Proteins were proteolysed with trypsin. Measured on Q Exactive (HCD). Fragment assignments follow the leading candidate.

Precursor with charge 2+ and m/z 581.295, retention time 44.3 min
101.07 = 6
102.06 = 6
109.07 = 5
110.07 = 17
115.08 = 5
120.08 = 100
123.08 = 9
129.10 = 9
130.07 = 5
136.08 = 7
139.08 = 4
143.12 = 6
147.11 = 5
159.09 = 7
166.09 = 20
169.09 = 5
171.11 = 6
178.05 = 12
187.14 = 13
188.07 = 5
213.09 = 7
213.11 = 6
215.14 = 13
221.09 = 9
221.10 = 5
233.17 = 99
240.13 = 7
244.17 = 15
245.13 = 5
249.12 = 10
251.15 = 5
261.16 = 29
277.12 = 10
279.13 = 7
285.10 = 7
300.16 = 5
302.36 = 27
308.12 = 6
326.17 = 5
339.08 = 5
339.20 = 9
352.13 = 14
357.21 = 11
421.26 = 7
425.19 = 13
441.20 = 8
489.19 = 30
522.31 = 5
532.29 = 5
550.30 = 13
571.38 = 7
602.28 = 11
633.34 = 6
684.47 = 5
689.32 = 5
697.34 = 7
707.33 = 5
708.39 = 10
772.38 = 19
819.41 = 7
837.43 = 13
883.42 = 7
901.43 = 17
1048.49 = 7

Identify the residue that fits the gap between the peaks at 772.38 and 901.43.
Gap of 129.05 observed, consistent with residue mass 129.04 for glutamate (E).

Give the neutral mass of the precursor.
Evaluating 2 × (m/z − 1.00728) gives 1160.575 Da.

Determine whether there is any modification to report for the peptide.
Yes, specifically oxidation on M8.

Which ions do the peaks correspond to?
352.13 (y2 +M[Oxidation]W) | 489.19 (y3 +H) | 602.28 (y4 +I) | 772.38 (y6 +GI) | 901.43 (y7 +E) | 1048.49 (y8 +F) | 261.16 (b2 +LF) | 425.19 (y3-CH4SO) | 708.39 (y6-CH4SO) | 837.43 (y7-CH4SO) | 883.42 (y7-H2O) | 233.17 (a2) | 143.12 (internal GI-CO) | 171.11 (internal GI) | 249.12 (internal FE-CO) | 251.15 (internal IH) | 277.12 (internal FE) | 285.10 (internal HM[Oxidation]) | 300.16 (internal EGI) | 421.26 (internal GIIH) | 102.06 (imm. E) | 110.07 (imm. H) | 120.08 (imm. F) | 159.09 (imm. W)

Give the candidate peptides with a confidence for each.
LFEGIIHM[Oxidation]W
P(correct): 98%

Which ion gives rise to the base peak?
For m/z 120.08, the assignment is imm. F: the immonium ion of phenylalanine.

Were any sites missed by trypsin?
No.

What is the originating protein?
Dot/Icm T4SS effector RavY (ravY, A0AAN5PEV5), residues 182 to 190.

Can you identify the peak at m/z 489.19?
Peak at m/z 489.19, assigned y3: the last 3 residues (HMW), charge 1+.